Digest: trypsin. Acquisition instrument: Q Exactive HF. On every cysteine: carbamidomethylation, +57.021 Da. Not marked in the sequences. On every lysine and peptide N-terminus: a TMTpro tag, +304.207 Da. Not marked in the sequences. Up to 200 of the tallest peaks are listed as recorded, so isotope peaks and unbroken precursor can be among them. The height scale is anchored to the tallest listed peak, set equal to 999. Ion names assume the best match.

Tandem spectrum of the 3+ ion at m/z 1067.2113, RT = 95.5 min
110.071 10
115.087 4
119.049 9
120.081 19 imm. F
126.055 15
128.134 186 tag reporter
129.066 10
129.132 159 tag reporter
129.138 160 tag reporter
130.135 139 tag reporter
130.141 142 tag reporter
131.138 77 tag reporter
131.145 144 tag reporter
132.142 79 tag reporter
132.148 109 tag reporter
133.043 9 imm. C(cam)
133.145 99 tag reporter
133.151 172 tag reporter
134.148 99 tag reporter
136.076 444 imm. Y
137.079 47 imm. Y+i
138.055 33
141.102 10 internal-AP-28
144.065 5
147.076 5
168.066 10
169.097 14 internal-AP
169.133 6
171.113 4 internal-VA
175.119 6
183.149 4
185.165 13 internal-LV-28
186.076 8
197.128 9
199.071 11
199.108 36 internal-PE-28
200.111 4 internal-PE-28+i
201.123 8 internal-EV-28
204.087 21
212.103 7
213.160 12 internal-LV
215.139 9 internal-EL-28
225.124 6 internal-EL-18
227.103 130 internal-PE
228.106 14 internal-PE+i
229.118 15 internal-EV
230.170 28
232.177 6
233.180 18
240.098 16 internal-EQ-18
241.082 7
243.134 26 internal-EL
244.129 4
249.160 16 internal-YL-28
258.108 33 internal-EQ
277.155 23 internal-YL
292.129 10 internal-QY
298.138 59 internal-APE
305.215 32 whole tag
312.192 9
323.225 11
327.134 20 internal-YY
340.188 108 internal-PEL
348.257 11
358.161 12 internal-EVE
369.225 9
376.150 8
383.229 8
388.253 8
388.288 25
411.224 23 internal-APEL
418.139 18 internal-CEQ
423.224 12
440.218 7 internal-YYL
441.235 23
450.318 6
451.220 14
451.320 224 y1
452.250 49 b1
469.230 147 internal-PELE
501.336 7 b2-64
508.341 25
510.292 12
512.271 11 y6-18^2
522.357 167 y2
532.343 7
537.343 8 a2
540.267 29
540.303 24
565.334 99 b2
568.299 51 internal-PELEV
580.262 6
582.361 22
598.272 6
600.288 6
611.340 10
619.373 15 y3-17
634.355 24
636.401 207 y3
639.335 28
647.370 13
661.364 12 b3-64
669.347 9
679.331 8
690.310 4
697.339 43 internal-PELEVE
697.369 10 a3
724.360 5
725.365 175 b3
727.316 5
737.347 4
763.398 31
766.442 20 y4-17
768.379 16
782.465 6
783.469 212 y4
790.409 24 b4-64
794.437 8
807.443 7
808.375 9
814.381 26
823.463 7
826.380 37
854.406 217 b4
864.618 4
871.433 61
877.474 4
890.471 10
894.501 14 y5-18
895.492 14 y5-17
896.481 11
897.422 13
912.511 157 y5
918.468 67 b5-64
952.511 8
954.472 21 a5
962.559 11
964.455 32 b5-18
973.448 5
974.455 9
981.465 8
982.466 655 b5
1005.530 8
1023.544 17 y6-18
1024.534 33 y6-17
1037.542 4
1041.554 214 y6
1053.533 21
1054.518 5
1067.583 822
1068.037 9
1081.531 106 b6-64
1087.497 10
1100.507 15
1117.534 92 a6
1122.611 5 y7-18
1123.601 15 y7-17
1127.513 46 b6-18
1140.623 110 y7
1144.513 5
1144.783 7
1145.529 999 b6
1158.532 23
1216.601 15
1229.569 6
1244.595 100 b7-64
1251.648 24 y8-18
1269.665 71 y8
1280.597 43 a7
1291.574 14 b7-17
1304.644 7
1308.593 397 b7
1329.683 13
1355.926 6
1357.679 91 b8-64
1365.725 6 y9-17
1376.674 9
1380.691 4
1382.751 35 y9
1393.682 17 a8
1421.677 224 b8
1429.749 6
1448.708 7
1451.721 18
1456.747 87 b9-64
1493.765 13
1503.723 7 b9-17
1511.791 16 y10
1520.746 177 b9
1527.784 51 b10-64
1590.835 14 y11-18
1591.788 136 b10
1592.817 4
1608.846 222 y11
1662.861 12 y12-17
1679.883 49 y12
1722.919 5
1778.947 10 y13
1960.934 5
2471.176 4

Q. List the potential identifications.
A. M[+15.9949]LCEQYYLVAPELEVEEFNAK
Posterior probability: 99%

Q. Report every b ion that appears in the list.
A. b1, b2, b3, b4, b5, b6, b7, b8, b9 and b10.

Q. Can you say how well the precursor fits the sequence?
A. The theoretical m/z is 1067.2111, which gives an error of +0.2 ppm.

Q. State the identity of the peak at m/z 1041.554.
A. You are looking at y6 at m/z 1041.554, which corresponds to the last 6 residues (EEFNAK), charge 1+.

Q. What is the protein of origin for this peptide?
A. Protein-serine/threonine kinase (Pdk3, A6IPZ9), residues 206 to 226.